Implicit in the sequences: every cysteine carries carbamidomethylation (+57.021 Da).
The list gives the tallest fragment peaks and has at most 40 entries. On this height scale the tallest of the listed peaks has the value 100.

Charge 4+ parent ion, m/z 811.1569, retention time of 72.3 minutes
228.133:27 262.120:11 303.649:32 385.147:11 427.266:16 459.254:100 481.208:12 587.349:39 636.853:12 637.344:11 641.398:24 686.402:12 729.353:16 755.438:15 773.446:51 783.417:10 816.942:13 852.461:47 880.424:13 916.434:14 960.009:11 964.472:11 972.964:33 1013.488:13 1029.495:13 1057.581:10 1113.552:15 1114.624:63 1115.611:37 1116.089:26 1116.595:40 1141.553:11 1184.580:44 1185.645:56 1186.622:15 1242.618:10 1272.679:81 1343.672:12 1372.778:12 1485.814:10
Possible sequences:
  KGQITINAGDDAINATEWTTKDDADLSHLK	90%
Molecular formula: C138H221N39O51
Precursor mass error: +2.7 ppm
Intensity explained: 21%
Organism: Streptococcus mutans
Stretches of unproven order: K1-I4, T5-I6, A8-D11, N14-A15, T16-W18, T20-K21, D22-K30
Assignments:
228.133 27 none
262.120 11 none
303.649 32 none
385.147 11 none
427.266 16 b4
459.254 100 none
481.208 12 none
587.349 39 none
636.853 12 none
637.344 11 none
641.398 24 b6
686.402 12 none
729.353 16 none
755.438 15 b7
773.446 51 none
783.417 10 none
816.942 13 none
852.461 47 none
880.424 13 y15(2+)
916.434 14 none
960.009 11 none
964.472 11 none
972.964 33 y17(2+)
1013.488 13 y9
1029.495 13 y18(2+)
1057.581 10 none
1113.552 15 b11
1114.624 63 none
1115.611 37 none
1116.089 26 none
1116.595 40 none
1141.553 11 none
1184.580 44 b12
1185.645 56 none
1186.622 15 none
1242.618 10 y11
1272.679 81 none
1343.672 12 y12
1372.778 12 none
1485.814 10 none

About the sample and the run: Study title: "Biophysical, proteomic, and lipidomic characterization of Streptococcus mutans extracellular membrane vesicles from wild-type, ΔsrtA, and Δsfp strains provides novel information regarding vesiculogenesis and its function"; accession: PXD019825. Organism of origin: Streptococcus mutans serotype C. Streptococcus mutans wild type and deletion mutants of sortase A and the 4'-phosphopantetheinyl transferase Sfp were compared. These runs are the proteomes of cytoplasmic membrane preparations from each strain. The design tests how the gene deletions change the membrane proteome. Sample conditions: material: cytoplasmic membrane; medium: Terleckyj defined medium; genotype: sfp deletion. Enzymatic digestion was performed using trypsin. Instrument | Q Exactive HF.